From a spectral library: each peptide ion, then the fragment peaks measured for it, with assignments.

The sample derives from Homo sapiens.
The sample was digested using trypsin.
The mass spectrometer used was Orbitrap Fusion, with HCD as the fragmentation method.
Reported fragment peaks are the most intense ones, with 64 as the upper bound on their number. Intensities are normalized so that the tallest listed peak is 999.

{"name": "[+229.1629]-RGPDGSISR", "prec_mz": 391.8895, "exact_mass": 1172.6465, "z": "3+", "mzs": [110.071, 112.087, 113.071, 115.087, 116.071, 149.023, 158.092, 173.129, 173.460, 175.119, 193.639, 208.153, 222.150, 227.155, 230.170, 240.134, 245.124, 248.166, 248.180, 262.151, 279.190, 292.197, 298.665, 312.178, 327.688, 328.189, 344.249, 356.700, 369.245, 375.235, 381.886, 385.885, 386.219, 398.272, 400.216, 416.772, 425.262, 426.266, 430.268, 430.770, 442.761, 456.758, 462.267, 485.301, 500.272, 501.275, 502.264, 508.261, 508.762, 509.276, 509.773, 519.288, 539.284, 616.307, 617.300, 634.315, 638.345, 644.300, 695.367, 731.366, 764.389, 782.402, 788.389, 799.425], "intensities": [186, 129, 47, 91, 108, 113, 191, 60, 224, 579, 134, 219, 92, 57, 68, 51, 194, 47, 319, 326, 104, 495, 48, 107, 53, 917, 62, 92, 137, 259, 52, 99, 243, 98, 314, 125, 49, 837, 57, 112, 219, 86, 187, 46, 56, 98, 47, 74, 129, 122, 146, 999, 64, 73, 48, 265, 133, 48, 86, 89, 56, 81, 139, 87], "assignment": ["", "imm. R-17", "", "", "", "", "y1-17", "", "", "y1", "b1^2", "", "b2^2", "", "intact tag", "", "y2-17", "", "", "y2", "", "", "", "", "", "b4^2", "", "b5^2", "", "y3", "", "p-18^3", "", "", "b6^2", "", "", "b2-17", "", "", "", "b7^2", "y4", "", "b8^2", "y5-18", "y5-17", "", "", "", "", "y5", "", "y6-18", "", "y6", "b4-17", "", "b5-17", "y7", "", "b6-17", "y8", "b6"]}
ID confidence: 99%

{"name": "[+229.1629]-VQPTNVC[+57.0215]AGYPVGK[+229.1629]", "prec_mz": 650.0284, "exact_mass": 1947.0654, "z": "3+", "mzs": [110.071, 133.043, 136.076, 169.133, 173.459, 193.097, 197.128, 230.170, 232.075, 248.181, 283.140, 289.096, 295.140, 315.213, 319.197, 328.203, 329.238, 376.218, 376.275, 385.224, 397.172, 432.293, 433.297, 434.758, 457.297, 460.755, 469.269, 477.324, 504.787, 514.773, 532.366, 542.351, 576.392, 603.711, 613.045, 613.378, 627.400, 628.418, 629.419, 636.723, 637.057, 655.398, 674.420, 674.752, 675.344, 689.475, 741.447, 769.441, 784.155, 788.425, 792.481, 813.838, 840.513, 849.504, 868.510, 920.544, 937.527, 954.582, 1028.539, 1080.574, 1099.575, 1156.599, 1291.666, 1319.662], "intensities": [21, 76, 233, 106, 54, 15, 41, 92, 40, 104, 20, 84, 16, 206, 48, 21, 28, 65, 82, 28, 16, 17, 400, 125, 212, 28, 84, 65, 20, 17, 186, 19, 52, 23, 17, 23, 17, 29, 999, 45, 65, 81, 21, 36, 20, 18, 21, 291, 34, 17, 41, 47, 49, 84, 270, 41, 26, 23, 71, 25, 45, 281, 52, 66], "assignment": ["", "imm. C(cam)", "imm. Y", "int PV-28", "", "", "int PV", "intact tag", "int C[+57.0215]A", "", "", "int C[+57.0215]AG", "", "y4^2", "", "", "b1", "", "y1", "", "", "", "y2", "", "b2", "", "", "", "", "", "y3", "", "", "", "", "", "a4", "", "y4", "", "", "b4", "", "", "", "", "a5", "b5", "", "", "y5", "", "a6", "y6", "b6", "y7", "", "", "b7", "y8", "b8", "b9", "a10", "b10"]}
ID confidence: 99%

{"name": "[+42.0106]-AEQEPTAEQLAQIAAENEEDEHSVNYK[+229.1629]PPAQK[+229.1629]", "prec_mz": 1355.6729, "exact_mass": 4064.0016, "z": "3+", "mzs": [102.055, 114.055, 173.460, 199.107, 230.170, 240.098, 241.081, 243.098, 258.108, 260.124, 270.145, 313.187, 329.145, 352.113, 353.182, 369.140, 371.157, 371.191, 376.274, 387.151, 399.186, 416.214, 500.199, 504.334, 510.222, 527.245, 575.372, 640.332, 672.423, 711.367, 751.327, 768.473, 769.477, 795.472, 795.977, 839.426, 864.009, 928.521, 986.038, 1050.557, 1051.060, 1115.082, 1126.734, 1139.521, 1172.100, 1236.625, 1263.629, 1272.139, 1289.802, 1298.654, 1307.661, 1364.206, 1403.839, 1419.719, 1428.232, 1454.757, 1463.751, 1520.291, 1576.315, 1589.933, 1726.996, 1783.406, 1845.846, 1928.745], "intensities": [37, 66, 262, 43, 119, 133, 41, 122, 232, 87, 41, 50, 45, 35, 40, 50, 97, 41, 86, 61, 160, 47, 229, 48, 36, 161, 37, 78, 102, 64, 63, 37, 999, 39, 50, 76, 57, 82, 57, 38, 64, 47, 102, 56, 143, 93, 52, 202, 49, 50, 288, 138, 88, 82, 97, 44, 181, 68, 56, 50, 35, 51, 38, 40], "assignment": ["imm. E", "b1", "", "int PT", "intact tag", "int EQ-18", "", "b2", "int EQ", "", "int PTA", "int QLA", "int AEQ", "", "int EQL-18", "int EQE-18", "b3", "int EQL", "y1", "int EQE", "int EPTA", "", "b4", "y2", "", "int PTAEQ", "y3", "int PTAEQL", "y4", "", "b7-18", "", "y5", "y10^2", "y10^2 M+1", "", "y11^2", "y12^2", "y13^2", "y14^2", "y14^2 M+1", "y15^2", "y6", "b10", "y16^2", "y17^2", "y18-17^2", "y18^2", "y7", "y19-18^2", "y19^2", "y20^2", "y8", "y21-17^2", "y21^2", "y22-18^2", "y22^2", "y23^2", "", "y10", "y11", "y28^2", "", ""]}
ID confidence: 99%

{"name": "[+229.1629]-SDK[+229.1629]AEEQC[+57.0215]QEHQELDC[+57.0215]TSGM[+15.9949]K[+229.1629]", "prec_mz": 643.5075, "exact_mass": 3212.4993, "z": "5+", "mzs": [110.071, 116.016, 124.039, 125.071, 133.043, 153.066, 171.077, 173.454, 173.463, 230.159, 230.170, 258.671, 262.159, 290.670, 302.187, 334.186, 376.276, 430.766, 432.231, 459.313, 495.287, 516.334, 523.311, 559.808, 580.333, 585.356, 591.626, 600.958, 603.367, 606.634, 609.103, 623.280, 623.838, 624.102, 634.314, 649.353, 655.050, 667.366, 677.328, 677.662, 680.653, 680.986, 686.659, 703.855, 715.021, 719.015, 724.354, 756.692, 757.025, 762.362, 762.696, 767.882, 768.373, 780.367, 785.703, 806.710, 813.383, 816.040, 818.405, 831.901, 832.405, 886.934, 900.933, 1065.978], "intensities": [84, 42, 48, 38, 142, 46, 96, 88, 78, 113, 177, 176, 80, 85, 71, 59, 579, 83, 66, 168, 176, 442, 188, 186, 453, 45, 58, 139, 307, 124, 46, 57, 162, 44, 41, 41, 58, 291, 82, 127, 53, 87, 785, 74, 73, 57, 228, 87, 225, 99, 999, 96, 142, 45, 216, 79, 81, 101, 75, 42, 337, 72, 181, 39], "assignment": ["imm. H", "", "", "", "imm. C(cam)", "", "", "", "", "y2-64^2", "intact tag", "y3-64^2", "y2^2", "y3^2", "y4-64^2", "y4^2", "y1", "b4^2", "b2", "y2-64", "b5^2", "y3-64", "y2", "b6^2", "y3", "", "", "b11^3", "y4-64", "", "", "", "b7^2", "", "", "y4-18", "", "y4", "", "", "", "", "b13^3", "b8^2", "", "", "b14^3", "", "", "", "b15^3", "b9^2", "", "", "", "", "", "b16^3", "", "", "b10^2", "", "b11^2", ""]}
ID confidence: 99%

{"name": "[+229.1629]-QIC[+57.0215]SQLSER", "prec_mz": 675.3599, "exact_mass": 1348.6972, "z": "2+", "mzs": [110.071, 158.092, 173.453, 173.463, 175.119, 176.160, 188.160, 217.082, 230.170, 248.181, 269.124, 287.135, 316.176, 330.234, 358.229, 374.167, 376.275, 391.194, 443.318, 446.245, 471.313, 487.252, 504.278, 504.334, 536.843, 629.852, 631.343, 635.370, 643.868, 645.388, 653.893, 654.392, 660.351, 666.351, 666.839, 667.386, 718.376, 719.372, 781.423, 803.685, 803.933, 804.438, 818.440, 819.430, 846.435, 879.400, 932.511, 959.519, 992.483, 1028.536, 1046.556, 1078.607, 1103.521, 1120.541, 1148.598, 1149.658, 1150.655, 1152.661, 1157.585, 1174.559, 1175.588, 1191.578, 1192.577, 1195.579], "intensities": [22, 28, 42, 47, 242, 31, 19, 28, 270, 141, 20, 25, 21, 65, 196, 54, 37, 22, 34, 27, 90, 19, 24, 19, 51, 36, 92, 31, 51, 23, 82, 999, 31, 71, 124, 441, 59, 64, 22, 31, 20, 25, 36, 25, 215, 151, 19, 89, 209, 24, 61, 22, 25, 100, 22, 27, 52, 55, 30, 49, 98, 312, 556, 209], "assignment": ["", "y1-17", "", "", "y1", "", "", "", "intact tag", "", "", "y2-17", "", "a1", "b1", "y3-17", "", "y3", "a2", "", "b2", "y4-17", "y4", "", "", "", "b3", "", "", "", "", "", "", "p-18^2", "p-17^2", "", "b4", "y6", "", "", "", "", "a5", "", "b5", "y7", "", "b6", "y8", "b7-18", "b7", "", "", "", "", "", "", "", "b8-18", "", "b8", "", "", ""]}
ID confidence: 99%